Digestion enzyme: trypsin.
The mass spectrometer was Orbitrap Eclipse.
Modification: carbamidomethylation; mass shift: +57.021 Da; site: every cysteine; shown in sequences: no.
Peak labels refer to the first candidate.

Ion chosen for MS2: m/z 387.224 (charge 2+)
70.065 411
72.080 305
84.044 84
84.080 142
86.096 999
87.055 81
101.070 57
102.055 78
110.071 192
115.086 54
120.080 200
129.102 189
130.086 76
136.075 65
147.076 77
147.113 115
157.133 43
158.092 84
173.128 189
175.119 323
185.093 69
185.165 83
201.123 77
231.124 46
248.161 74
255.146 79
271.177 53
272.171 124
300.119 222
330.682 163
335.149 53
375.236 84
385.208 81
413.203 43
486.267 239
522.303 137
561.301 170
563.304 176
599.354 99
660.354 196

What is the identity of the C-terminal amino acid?
Lysine (K).

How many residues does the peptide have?
7 residues in total.

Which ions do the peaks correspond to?
| m/z | ion |
|---|---|
| 147.113 | y1 |
| 248.161 | y2 |
| 563.304 | y5 |
| 660.354 | y6 |
| 330.682 | y6++ |
| 413.203 | b4 |
| 129.102 | y1-H2O |
| 130.086 | y1-NH3 |
| 385.208 | a4 |
| 300.119 | int PSD |
| 70.065 | imm P |
| 84.080 | imm K-NH3 |
| 86.096 | imm L/I |

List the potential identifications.
#1 IPSDITK: 0.99

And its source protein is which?
Inositol polyphosphate-related phosphatase domain-containing protein (TGME49_202200, S8GNW3), residues 257 to 263.

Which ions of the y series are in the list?
y1, y2, y5 and y6.

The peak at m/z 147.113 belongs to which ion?
Peak at m/z 147.113, assigned y1: the last residue (K), charge 1+.

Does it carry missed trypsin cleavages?
There are none.